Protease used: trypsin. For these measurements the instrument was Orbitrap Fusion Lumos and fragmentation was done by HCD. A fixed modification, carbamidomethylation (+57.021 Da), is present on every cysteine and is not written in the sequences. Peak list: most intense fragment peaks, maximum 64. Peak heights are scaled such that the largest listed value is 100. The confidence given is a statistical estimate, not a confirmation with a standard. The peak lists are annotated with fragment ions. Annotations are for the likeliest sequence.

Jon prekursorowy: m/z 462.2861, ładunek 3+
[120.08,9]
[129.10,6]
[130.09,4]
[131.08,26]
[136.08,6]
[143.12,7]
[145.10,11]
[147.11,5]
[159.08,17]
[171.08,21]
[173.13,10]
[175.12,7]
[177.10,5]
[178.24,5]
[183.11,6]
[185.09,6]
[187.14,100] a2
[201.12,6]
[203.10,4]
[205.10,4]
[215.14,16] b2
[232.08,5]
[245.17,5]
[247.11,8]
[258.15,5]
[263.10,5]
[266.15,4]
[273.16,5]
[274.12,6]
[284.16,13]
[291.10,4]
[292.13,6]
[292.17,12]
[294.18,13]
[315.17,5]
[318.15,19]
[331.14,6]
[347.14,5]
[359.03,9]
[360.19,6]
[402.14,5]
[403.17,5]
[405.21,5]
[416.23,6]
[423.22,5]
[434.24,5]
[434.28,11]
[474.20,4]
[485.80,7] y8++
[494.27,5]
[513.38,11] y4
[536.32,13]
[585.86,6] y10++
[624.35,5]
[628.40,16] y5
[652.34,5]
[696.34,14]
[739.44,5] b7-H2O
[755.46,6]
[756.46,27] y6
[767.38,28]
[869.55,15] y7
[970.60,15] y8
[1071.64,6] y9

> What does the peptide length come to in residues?
Its length is 12 residues.

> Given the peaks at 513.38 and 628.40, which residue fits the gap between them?
The separation is 115.02, consistent with aspartate (D) at residue mass 115.03.

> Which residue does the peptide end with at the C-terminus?
Residue: lysine (K).

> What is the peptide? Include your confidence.
1. TIVTTLQDSIR(+6.02)K(+4.03) (confidence 0.99)